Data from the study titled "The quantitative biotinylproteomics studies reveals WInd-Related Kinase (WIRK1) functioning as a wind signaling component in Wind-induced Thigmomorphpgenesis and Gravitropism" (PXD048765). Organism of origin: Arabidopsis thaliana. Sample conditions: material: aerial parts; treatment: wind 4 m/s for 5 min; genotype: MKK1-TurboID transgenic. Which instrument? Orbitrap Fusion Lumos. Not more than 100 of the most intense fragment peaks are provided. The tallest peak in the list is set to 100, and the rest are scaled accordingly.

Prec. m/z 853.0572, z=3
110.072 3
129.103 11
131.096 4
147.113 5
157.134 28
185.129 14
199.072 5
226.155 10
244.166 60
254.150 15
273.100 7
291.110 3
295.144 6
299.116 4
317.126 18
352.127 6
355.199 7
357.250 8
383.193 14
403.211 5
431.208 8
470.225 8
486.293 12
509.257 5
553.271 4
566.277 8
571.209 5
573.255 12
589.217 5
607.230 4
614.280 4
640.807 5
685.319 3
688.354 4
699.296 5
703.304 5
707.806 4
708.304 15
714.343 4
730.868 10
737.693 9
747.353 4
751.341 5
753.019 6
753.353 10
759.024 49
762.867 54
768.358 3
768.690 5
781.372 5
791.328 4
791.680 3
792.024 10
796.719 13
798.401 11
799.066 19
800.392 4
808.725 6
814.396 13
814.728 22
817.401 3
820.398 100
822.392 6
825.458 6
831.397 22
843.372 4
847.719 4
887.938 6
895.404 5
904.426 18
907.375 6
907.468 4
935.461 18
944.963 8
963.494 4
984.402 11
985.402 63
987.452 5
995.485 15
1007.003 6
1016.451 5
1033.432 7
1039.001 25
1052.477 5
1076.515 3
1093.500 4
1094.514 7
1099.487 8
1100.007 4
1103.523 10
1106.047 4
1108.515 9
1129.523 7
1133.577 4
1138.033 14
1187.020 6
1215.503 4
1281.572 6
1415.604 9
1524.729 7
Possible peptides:
#1 ALS(ph)ESTNLHPFM(ox)TKSESDELPK	0.98
Mods: phosphorylation on S3 and oxidation on M12
Formula: C106H170N27O42PS
Theoretical neutral mass: 2556.1455 Da
Intensity explained: 55%
Bond coverage: 18 of 21
Protein's organism: Arabidopsis thaliana
Neutral mass: 2556.150 Da
Interpreted peaks: y1 at 147.113; y2 at 244.166; y3 at 357.250; y4 at 486.293; y6 at 688.354; y7 at 817.401; y8 at 904.426; y10 at 1133.577; y11++ at 640.807; y12++ at 714.343; y13 at 1524.729; y13++ at 762.867; y14++ at 831.397; y15++ at 887.938; y16++ at 944.963; y17++ at 995.485; y18++ at 1039.001; y19++ at 1103.523; y20++ at 1187.020; y20+++ at 791.680; b2 at 185.129; b3 at 352.127; b9 at 1033.432; y1-H2O at 129.103; y2-H2O at 226.155; y13-CH4SO++ at 730.868; y14-H2O++ at 822.392; y17-CH4SO++ at 963.494; y18-CH4SO++ at 1007.003; y19-H2O++ at 1094.514; y20-H3PO4++ at 1138.033; b3-H3PO4 at 254.150; b4-H3PO4 at 383.193; b5-H3PO4 at 470.225; b7-H3PO4 at 685.319; b8-H3PO4 at 798.401; b9-H3PO4 at 935.461; b18-H3PO4++ at 987.452; b20-H3PO4++ at 1108.515; a2 at 157.134; precursor-H3PO4+++ at 820.398; imm. H at 110.072